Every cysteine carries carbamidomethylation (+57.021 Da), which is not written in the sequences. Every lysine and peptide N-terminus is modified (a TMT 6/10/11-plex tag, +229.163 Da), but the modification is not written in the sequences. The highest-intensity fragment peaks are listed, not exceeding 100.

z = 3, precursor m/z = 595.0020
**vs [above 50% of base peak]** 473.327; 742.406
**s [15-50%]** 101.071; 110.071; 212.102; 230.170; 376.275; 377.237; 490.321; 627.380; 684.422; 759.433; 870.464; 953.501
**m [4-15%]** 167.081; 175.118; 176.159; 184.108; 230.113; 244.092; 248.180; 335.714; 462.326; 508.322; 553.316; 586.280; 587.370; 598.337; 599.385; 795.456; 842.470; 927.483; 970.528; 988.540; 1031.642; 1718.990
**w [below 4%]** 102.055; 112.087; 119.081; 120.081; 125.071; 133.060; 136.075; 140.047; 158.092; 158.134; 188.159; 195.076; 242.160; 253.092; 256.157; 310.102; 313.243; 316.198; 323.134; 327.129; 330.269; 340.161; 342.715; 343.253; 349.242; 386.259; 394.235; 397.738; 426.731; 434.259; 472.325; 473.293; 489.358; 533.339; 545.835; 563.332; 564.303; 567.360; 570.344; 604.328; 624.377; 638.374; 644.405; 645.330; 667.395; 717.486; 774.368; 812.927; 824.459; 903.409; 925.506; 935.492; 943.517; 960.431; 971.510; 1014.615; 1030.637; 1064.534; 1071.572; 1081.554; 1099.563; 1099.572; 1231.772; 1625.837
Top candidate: FIHDQTQPNPK (confidence 0.99)
PTMs: only the fixed ones
Elemental formula: C75[13C]8H129N19[15N]2O22
Calculated monoisotopic mass: 1781.9830 Da
Mass error: +0.6 ppm
Matched intensity: 71%
Cleavages seen: 10 of 10
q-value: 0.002
Protein's organism: Nematostella vectensis
Order not shown by the fragments: none
Fragment annotation: imm. Q 101.07; imm. H 110.07; imm. F 120.08; int. PN-28 184.11; int. PN 212.10; int. QT 230.11; cleaved tag 230.17; int. DQ 244.09; int. HD 253.09; int. QPN 340.16; y4^2+ 342.72; a1 349.24; y1 376.28; b1 377.24; b5-18^2+ 426.73; a2 462.33; y2 473.33; b2 490.32; y3-17 570.34; y3 587.37; a3 599.39; b3 627.38; y4-17 667.40; y4 684.42; b4 742.41; y5-17 795.46; a5 842.47; b5 870.46; a6 943.52; b6-18 953.50; b6 971.51; a7 1071.57; b7-18 1081.55; b7 1099.57

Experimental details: Sampled organism(s): Nematostella vectensis. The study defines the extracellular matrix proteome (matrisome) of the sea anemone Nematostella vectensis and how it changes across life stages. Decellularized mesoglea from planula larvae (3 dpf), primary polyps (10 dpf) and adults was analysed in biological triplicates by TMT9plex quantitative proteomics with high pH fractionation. Experimental condition: material: decellularized mesoglea (extracellular matrix). Digestion of the proteins employed trypsin. MS used: Q Exactive.